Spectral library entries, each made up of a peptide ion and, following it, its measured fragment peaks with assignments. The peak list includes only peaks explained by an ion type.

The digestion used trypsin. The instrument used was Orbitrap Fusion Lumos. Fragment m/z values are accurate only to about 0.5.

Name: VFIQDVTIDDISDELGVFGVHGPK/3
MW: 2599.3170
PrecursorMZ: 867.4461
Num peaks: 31
219.25 23 a2
244.16 7 y2
247.16 33 b2
301.28 11 y3
343.23 8 b3-NH3
438.33 18 y4
594.45 24 y6
603.40 10 b5
702.45 9 b6
741.49 53 y7
785.61 14 y15++ or y22+++
840.55 19 y8
842.81 13 y16++
897.61 93 y9
899.65 14 y17++
950.31 28 y18++
999.87 14 y19++
1010.64 41 y10
1057.33 25 y20++
1121.47 26 y21++
1139.65 26 y11
1146.62 11 b10
1177.87 12 y22++
1254.68 34 y12
1323.73 8 y13-H2O
1341.76 100 y13
1454.82 21 y14
1569.83 23 y15
1684.85 55 y16
1797.92 14 y17
1898.99 16 y18
Confidence: very strong

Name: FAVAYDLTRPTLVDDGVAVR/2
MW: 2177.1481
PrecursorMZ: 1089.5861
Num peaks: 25
175.14 6 y1
318.18 5 b3
501.34 62 y5
616.40 37 y6
731.43 4 y7
756.76 54 y14++
814.26 6 y15++
1037.67 16 b9
1080.85 34 prec-H2O++
1123.51 5 y11-H2O
1141.68 38 y11
1280.80 8 y12-NH3
1348.78 5 b12
1381.81 12 y13-NH3
1447.82 9 b13
1494.92 7 y14-NH3
1562.86 65 b14
1609.95 9 y15-NH3
1677.89 100 b15
1734.92 6 b16
1772.98 6 y16-NH3
1833.97 6 b17
1843.91 4 y17-NH3
1905.05 8 b18
1976.10 10 a19
Confidence: very strong

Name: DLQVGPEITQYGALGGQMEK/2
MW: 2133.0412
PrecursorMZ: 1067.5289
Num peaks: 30
201.12 10 a2
229.14 12 b2
340.20 6 b3-NH3
357.21 35 b3
407.28 5 y3
456.27 8 b4
513.30 6 b5
592.36 10 y5 or b6-H2O
649.35 32 y6
744.39 5 y7-H2O
762.46 24 y7
811.63 11 y15++
833.47 15 y8
890.49 51 y9
944.67 6 y18-H2O++
1035.58 5 y10-H2O
1053.54 49 y10
1164.64 16 y11-NH3
1181.62 23 y11
1264.71 7 y12-H2O
1282.67 74 y12
1377.83 4 y13-H2O
1395.77 22 y13
1506.86 6 y14-H2O
1524.80 8 y14
1603.86 6 y15-H2O
1621.83 57 y15
1660.89 10 y16-H2O
1678.86 100 y16
1777.91 22 y17
Confidence: very strong